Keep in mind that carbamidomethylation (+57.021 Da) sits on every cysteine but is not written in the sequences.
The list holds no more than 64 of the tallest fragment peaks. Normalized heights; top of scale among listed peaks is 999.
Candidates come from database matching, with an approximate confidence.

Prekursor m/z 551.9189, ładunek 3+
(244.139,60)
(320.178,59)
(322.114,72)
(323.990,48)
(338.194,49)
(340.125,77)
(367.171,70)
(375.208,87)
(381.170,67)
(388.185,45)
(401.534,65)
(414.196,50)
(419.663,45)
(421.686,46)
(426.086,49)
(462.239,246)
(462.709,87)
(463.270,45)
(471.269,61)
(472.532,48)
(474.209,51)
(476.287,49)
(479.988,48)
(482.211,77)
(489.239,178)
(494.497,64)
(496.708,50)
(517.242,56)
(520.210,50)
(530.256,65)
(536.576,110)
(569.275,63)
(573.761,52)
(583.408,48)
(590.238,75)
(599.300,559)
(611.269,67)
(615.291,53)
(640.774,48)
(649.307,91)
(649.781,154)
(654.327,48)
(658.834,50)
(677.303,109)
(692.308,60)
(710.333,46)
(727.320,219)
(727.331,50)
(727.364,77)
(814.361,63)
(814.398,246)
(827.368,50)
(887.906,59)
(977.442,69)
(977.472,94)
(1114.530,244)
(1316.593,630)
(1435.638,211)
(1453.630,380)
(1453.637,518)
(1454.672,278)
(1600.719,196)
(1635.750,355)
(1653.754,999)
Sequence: SLHSDHYSQHSAER (0.90)
Mods: none
Molecular formula: C68H100N24O25
Calculated mass: 1652.7291 Da
Matched intensity: 53%
Bonds covered: 9 of 13
Assignments:
precursor	1653.754
y11	1316.593
y5	599.300
y12	1453.630
y4	462.239
y7	814.398
y9	1114.530
y12^2+	727.320
y12-H2O	1435.638
y11-H2O^2+	649.781
b6	677.303
a6	649.307
y3	375.208
int(HSD)	340.125
y6	727.364
y8	977.442
b3-H2O	320.178
y6-NH3	710.333

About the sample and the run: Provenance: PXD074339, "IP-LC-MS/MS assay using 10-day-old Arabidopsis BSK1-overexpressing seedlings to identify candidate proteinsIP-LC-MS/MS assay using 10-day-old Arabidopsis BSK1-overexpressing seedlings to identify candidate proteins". Organism(s): Arabidopsis thaliana. Seedling proteins extracted in sucrose/Tris buffer, anti-GFP magnetic bead immunoprecipitation, DTT reduction, iodoacetamide alkylation, trypsin digestion; Easy-nLC 1200 coupled to timsTOF Pro LC-MS/MS. Experimental condition: material: seedlings; time: 10 days; extract: anti-GFP immunoprecipitation. Digest: trypsin. Spectra from timsTOF Pro, fragmentation method CID.